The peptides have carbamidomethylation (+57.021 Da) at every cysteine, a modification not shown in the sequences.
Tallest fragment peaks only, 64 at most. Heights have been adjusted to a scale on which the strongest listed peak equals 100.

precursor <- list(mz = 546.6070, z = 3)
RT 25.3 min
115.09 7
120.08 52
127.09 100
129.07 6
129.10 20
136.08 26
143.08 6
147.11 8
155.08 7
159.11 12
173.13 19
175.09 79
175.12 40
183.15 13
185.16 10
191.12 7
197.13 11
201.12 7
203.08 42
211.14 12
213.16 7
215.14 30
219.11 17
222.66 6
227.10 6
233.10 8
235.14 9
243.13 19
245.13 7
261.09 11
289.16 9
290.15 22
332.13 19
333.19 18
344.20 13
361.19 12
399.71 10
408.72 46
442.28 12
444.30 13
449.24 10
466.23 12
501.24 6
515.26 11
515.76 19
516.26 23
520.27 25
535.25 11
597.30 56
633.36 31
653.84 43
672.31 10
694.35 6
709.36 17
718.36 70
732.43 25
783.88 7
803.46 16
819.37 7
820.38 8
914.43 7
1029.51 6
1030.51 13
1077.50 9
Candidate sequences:
1. AMEIVYDEQDLRR (highly likely)
Chemical formula: C69H112N20O24S | Monoisotopic mass: 1636.7879 Da | Explained intensity: 49% | Backbone bonds with an ion: 9 of 12 | From protein: Carbamoyl phosphate synthase large chain (carB, B6END0) | Observed mass: 1636.799 Da
Identified fragments: {"y1": 175.12, "y3": 444.30, "y3 2+": 222.66, "y5 2+": 344.20, "y6 2+": 408.72, "y7 2+": 466.23, "y9 2+": 597.30, "y10 2+": 653.84, "y11 2+": 718.36, "y12 2+": 783.88, "b2": 203.08, "b3": 332.13, "y6-H2O 2+": 399.71, "y7-NH3": 914.43, "y8-NH3": 1077.50, "y11-H2O 2+": 709.36, "a2": 175.09, "int. IV-CO": 185.16, "int. IV": 213.16, "int. EI-CO": 215.14, "int. ME-CO": 233.10, "int. EI": 243.13, "int. ME": 261.09, "Imm-Y": 136.08}
Likely co-fragmented peptide: AAFAVLASGSAK [z=2] - b2 143.08, y1 147.11, b3 290.15, b4 361.19, y5 449.24, y6 520.27, y7 633.36, y8 732.43, y9 803.46

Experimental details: The sample was obtained from Aliivibrio salmonicida LFI1238. Sample details: strain: LFI1238; medium: minimal medium with 1% beta-chitin as sole carbon source; time: mid-exponential phase. The digest was prepared with trypsin. Instrument: Q Exactive (fragmentation by HCD).